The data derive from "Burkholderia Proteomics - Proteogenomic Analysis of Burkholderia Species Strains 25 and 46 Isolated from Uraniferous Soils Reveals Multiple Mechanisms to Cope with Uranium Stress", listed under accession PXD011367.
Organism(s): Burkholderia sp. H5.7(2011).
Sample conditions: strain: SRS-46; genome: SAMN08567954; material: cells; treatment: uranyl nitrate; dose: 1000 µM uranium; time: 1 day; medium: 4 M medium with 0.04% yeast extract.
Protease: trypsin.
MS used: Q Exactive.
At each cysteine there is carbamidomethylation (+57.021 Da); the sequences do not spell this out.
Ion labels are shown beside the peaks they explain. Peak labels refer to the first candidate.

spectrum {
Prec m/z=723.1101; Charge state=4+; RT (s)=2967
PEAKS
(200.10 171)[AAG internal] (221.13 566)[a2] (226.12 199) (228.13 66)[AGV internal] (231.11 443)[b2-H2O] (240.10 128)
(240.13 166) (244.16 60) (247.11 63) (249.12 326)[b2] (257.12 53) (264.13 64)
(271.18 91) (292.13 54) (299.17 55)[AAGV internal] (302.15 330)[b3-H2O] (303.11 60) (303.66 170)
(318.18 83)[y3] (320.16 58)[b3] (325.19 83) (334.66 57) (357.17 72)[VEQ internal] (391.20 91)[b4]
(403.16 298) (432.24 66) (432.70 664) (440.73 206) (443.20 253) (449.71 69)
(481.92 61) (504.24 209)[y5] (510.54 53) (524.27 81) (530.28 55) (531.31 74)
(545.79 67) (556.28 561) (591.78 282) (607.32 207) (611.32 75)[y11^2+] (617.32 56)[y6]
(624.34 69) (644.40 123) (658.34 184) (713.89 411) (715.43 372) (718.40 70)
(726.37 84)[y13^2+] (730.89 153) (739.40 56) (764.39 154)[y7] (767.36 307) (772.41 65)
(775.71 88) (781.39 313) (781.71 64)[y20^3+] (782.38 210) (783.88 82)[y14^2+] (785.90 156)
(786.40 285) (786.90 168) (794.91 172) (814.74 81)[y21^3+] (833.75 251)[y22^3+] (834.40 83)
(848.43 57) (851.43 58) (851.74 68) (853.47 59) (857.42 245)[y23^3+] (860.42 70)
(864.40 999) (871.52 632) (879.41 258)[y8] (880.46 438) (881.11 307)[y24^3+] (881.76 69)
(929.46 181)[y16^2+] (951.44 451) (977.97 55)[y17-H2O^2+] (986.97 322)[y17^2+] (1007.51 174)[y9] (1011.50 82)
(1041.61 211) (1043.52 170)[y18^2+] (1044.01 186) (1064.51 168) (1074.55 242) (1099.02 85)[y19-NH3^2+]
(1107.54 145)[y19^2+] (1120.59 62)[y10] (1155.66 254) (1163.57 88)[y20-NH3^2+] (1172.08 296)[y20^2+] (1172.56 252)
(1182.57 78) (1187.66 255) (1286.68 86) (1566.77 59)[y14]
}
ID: FTAAGVEQIDYKDTETLKDFIGENGK
ID confidence: confident, 99%
Other contenders: -
PTMs: none; Molecular formula: C128H197N31O45; Bonds covered: 19 of 25; Neutral mass: 2888.411 Da; Stretches of unproven order: F1-T2, Y11-K12, T14-E15, G22-E23, N24-K26
Probable second peptide in the scan: GRNDIPQVMNGLGVAIVSTPK (3+, m/z 722.73): 244.16 [y2], 443.20 [b4], 531.31 [y5], 556.28 [b5], 644.40 [y6], 715.43 [y7], 781.39 [b7], 871.52 [y9], 880.46 [b8], 1011.50 [b9], 1155.66 [y12], 1182.57 [b11]